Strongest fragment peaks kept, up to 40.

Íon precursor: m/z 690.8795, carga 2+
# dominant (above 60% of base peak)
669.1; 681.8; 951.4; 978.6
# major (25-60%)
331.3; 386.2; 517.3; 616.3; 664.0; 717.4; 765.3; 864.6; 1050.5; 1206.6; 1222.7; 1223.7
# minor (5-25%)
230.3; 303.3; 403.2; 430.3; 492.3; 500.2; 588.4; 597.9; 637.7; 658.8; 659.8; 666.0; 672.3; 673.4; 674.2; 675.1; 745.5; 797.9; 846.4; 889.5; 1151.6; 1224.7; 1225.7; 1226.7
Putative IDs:
1. (+229.16)-TVSVTFNPMR (confidence 0.99)
Monoisotopic mass: 1379.7434 Da | Error: +0.7 ppm | Explained intensity: 57% | Bonds covered: 7 of 9 | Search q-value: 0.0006 | Observed mass: 1379.744 Da | Order taken from the database: F6-N7, P8-M9
What each peak is: y3 (403.2) | y6 (765.3) | y8 (951.4) | y9 (1050.5) | b1 (331.3) | b2 (430.3) | b3 (517.3) | b4 (616.3) | b5 (717.4) | b7 (978.6) | b9 (1206.6) | y3-NH3 (386.2) | a1 (303.3) | a4 (588.4) | y4-NH3 or b3-NH3 (500.2) | y7-H2O or b6-H2O (846.4) | y7 or b6 (864.6) | precursor-H2O(2+) (681.8)

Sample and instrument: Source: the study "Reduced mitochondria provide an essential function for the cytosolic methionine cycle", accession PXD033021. The sample was prepared from Paratrimastix pyriformis. The digest was prepared with trypsin. MS/MS on Orbitrap Fusion, fragmentation by CID. Fragments were measured at unit resolution, so match them within 0.5 m/z.